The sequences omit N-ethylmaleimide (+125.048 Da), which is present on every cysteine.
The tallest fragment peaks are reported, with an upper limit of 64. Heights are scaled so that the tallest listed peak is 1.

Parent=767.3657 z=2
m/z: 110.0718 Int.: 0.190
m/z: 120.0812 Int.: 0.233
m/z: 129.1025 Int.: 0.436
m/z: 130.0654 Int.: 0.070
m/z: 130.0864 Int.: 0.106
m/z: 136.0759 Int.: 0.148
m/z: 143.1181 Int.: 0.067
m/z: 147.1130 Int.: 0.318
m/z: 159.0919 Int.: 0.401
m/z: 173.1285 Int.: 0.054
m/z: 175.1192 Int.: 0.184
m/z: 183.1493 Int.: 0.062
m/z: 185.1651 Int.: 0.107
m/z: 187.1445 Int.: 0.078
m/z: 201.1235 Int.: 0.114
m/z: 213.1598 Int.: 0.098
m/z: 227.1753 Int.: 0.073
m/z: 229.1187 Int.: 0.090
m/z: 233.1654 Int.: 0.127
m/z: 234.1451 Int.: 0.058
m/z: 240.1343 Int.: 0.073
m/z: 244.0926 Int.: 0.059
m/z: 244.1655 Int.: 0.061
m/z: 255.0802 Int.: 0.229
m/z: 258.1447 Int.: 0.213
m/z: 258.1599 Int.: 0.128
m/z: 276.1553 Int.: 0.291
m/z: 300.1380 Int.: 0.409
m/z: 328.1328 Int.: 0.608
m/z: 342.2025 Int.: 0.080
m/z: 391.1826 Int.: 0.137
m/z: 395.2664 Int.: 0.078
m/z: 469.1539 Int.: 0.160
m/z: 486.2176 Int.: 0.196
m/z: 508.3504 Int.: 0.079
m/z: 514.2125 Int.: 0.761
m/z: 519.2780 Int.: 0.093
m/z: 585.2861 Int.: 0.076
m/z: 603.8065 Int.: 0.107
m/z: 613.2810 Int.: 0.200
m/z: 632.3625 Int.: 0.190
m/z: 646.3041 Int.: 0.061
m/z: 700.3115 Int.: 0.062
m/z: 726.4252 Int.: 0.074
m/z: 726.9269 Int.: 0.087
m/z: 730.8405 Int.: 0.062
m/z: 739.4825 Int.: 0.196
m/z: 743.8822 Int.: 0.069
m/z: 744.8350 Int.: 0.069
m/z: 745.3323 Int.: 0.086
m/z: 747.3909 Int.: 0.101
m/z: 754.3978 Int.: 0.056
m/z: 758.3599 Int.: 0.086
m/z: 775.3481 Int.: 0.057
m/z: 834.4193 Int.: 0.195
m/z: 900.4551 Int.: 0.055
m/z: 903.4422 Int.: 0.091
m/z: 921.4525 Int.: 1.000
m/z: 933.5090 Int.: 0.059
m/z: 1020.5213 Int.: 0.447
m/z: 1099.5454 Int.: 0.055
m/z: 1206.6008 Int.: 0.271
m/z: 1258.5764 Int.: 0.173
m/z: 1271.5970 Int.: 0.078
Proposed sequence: CVWVSSDLKDEK
Match confidence: 99%
Modified residues: only the fixed ones | Explained intensity: 67% | Source protein: Ubiquitin carboxyl-terminal hydrolase 7 (Usp7, Q9VYQ8) | Protein positions: 918-929 | Protein's organism: Drosophila melanogaster | Observed mass: 1532.717 Da
Fragment matches:
m/z: 110.0718 Int.: 0.190 <n/a>
m/z: 120.0812 Int.: 0.233 <n/a>
m/z: 129.1025 Int.: 0.436 <y1-H2O>
m/z: 130.0654 Int.: 0.070 <n/a>
m/z: 130.0864 Int.: 0.106 <y1-NH3>
m/z: 136.0759 Int.: 0.148 <n/a>
m/z: 143.1181 Int.: 0.067 <n/a>
m/z: 147.1130 Int.: 0.318 <y1>
m/z: 159.0919 Int.: 0.401 <W immonium>
m/z: 173.1285 Int.: 0.054 <n/a>
m/z: 175.1192 Int.: 0.184 <n/a>
m/z: 183.1493 Int.: 0.062 <n/a>
m/z: 185.1651 Int.: 0.107 <n/a>
m/z: 187.1445 Int.: 0.078 <n/a>
m/z: 201.1235 Int.: 0.114 <int. DL-CO>
m/z: 213.1598 Int.: 0.098 <n/a>
m/z: 227.1753 Int.: 0.073 <n/a>
m/z: 229.1187 Int.: 0.090 <int. DL>
m/z: 233.1654 Int.: 0.127 <n/a>
m/z: 234.1451 Int.: 0.058 <n/a>
m/z: 240.1343 Int.: 0.073 <n/a>
m/z: 244.0926 Int.: 0.059 <n/a>
m/z: 244.1655 Int.: 0.061 <n/a>
m/z: 255.0802 Int.: 0.229 <n/a>
m/z: 258.1447 Int.: 0.213 <y2-H2O>
m/z: 258.1599 Int.: 0.128 <n/a>
m/z: 276.1553 Int.: 0.291 <y2>
m/z: 300.1380 Int.: 0.409 <a2>
m/z: 328.1328 Int.: 0.608 <b2>
m/z: 342.2025 Int.: 0.080 <n/a>
m/z: 391.1826 Int.: 0.137 <y3>
m/z: 395.2664 Int.: 0.078 <n/a>
m/z: 469.1539 Int.: 0.160 <n/a>
m/z: 486.2176 Int.: 0.196 <a3>
m/z: 508.3504 Int.: 0.079 <n/a>
m/z: 514.2125 Int.: 0.761 <b3>
m/z: 519.2780 Int.: 0.093 <y4>
m/z: 585.2861 Int.: 0.076 <a4>
m/z: 603.8065 Int.: 0.107 <y10^2+>
m/z: 613.2810 Int.: 0.200 <b4>
m/z: 632.3625 Int.: 0.190 <y5>
m/z: 646.3041 Int.: 0.061 <n/a>
m/z: 700.3115 Int.: 0.062 <b5>
m/z: 726.4252 Int.: 0.074 <n/a>
m/z: 726.9269 Int.: 0.087 <n/a>
m/z: 730.8405 Int.: 0.062 <n/a>
m/z: 739.4825 Int.: 0.196 <n/a>
m/z: 743.8822 Int.: 0.069 <n/a>
m/z: 744.8350 Int.: 0.069 <n/a>
m/z: 745.3323 Int.: 0.086 <n/a>
m/z: 747.3909 Int.: 0.101 <y6>
m/z: 754.3978 Int.: 0.056 <n/a>
m/z: 758.3599 Int.: 0.086 <parent-H2O^2+>
m/z: 775.3481 Int.: 0.057 <n/a>
m/z: 834.4193 Int.: 0.195 <y7>
m/z: 900.4551 Int.: 0.055 <n/a>
m/z: 903.4422 Int.: 0.091 <y8-H2O>
m/z: 921.4525 Int.: 1.000 <y8>
m/z: 933.5090 Int.: 0.059 <n/a>
m/z: 1020.5213 Int.: 0.447 <y9>
m/z: 1099.5454 Int.: 0.055 <n/a>
m/z: 1206.6008 Int.: 0.271 <y10>
m/z: 1258.5764 Int.: 0.173 <b10>
m/z: 1271.5970 Int.: 0.078 <n/a>

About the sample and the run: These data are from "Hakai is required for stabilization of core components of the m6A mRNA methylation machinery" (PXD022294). The material is from Drosophila melanogaster. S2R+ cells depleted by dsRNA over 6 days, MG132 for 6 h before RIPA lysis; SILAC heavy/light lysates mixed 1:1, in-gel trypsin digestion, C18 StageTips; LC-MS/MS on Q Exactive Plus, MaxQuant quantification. Recorded for this sample: strain: S2R+; material: cells; genotype: control knockdown (lacZ dsRNA). Enzyme used for proteolysis: trypsin. Instrument: Q Exactive Plus (fragmentation by HCD).